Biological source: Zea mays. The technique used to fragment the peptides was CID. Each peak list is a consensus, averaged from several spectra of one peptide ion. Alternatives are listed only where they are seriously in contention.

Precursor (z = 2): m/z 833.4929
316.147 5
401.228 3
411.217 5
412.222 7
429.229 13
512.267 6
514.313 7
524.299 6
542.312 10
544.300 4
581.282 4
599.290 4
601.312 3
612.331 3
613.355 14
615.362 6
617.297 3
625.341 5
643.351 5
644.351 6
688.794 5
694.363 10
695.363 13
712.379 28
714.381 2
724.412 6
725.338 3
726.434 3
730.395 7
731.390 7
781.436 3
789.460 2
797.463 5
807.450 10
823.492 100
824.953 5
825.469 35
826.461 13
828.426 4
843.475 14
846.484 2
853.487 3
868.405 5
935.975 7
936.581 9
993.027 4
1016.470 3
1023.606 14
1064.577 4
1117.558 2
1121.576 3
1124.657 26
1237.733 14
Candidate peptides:
1. LDSILTSIPLPDILR, probability 0.99
Calculated mass: 1664.9713 Da
Intensity explained: 71%
Labelled peaks:
| m/z | ion |
|---|---|
| 613.355 | y5 |
| 726.434 | y6 +L |
| 823.492 | y7 +P |
| 936.581 | y8 +I |
| 1023.606 | y9 +S |
| 1124.657 | y10 +T |
| 1237.733 | y11 +L |
| 316.147 | b3 +LDS |
| 429.229 | b4 +I |
| 542.312 | b5 +L |
| 643.351 | b6 +T |
| 730.395 | b7 +S |
| 843.475 | b8 +I |
| 411.217 | b4-18 |
| 524.299 | b5-18 |
| 625.341 | b6-18 |
| 712.379 | b7-18 |
| 825.469 | b8-18 |
| 401.228 | a4 |
| 514.313 | a5 |
| 615.362 | a6 |
| 824.953 | prec-17^2 |
| 826.461 | b8-18 isotope |